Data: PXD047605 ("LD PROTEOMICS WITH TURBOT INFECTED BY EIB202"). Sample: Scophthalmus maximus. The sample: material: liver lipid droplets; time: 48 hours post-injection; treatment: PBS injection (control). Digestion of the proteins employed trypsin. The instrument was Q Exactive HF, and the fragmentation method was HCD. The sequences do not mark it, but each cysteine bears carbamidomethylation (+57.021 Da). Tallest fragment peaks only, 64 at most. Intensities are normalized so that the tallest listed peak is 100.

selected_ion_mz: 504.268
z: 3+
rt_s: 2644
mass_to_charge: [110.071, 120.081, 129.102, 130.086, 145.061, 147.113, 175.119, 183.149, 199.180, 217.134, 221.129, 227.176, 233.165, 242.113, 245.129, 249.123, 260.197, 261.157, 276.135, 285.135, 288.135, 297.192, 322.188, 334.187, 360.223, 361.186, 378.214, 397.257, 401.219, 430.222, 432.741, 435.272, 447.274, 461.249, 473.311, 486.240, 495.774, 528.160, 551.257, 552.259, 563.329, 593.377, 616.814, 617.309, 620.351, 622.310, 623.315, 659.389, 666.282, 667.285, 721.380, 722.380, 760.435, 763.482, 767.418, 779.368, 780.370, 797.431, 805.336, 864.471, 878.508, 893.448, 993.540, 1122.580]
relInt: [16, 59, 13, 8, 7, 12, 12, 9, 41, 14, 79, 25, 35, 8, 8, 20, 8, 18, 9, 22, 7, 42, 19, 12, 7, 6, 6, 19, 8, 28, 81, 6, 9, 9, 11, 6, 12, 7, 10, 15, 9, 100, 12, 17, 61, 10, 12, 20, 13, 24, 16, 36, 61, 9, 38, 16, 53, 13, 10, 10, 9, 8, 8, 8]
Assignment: LFQEDN[Deamidated]GLPVHLK
Reliability: 99%
Elemental formula: C69H107N17O21 | Theoretical neutral mass: 1509.7827 Da | Matched intensity: 32% | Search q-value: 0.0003 | Precursor neutral mass: 1509.782 Da | Residues the ladder does not order: L1-F2, P9-V10
Fragment assignments:
147.113	y1
260.197	y2
397.257	y3
593.377	y5
297.192	y5²⁺
763.482	y7
878.508	y8
993.540	y9
1122.580	y10
261.157	b2
805.336	b7
129.102	y1-H2O
130.086	y1-NH3
616.814	y11-H2O²⁺
233.165	a2
334.187	int PVH
447.274	int LPVH
110.071	imm(H)
120.081	imm(F)
617.309	y11-H2O²⁺ 13C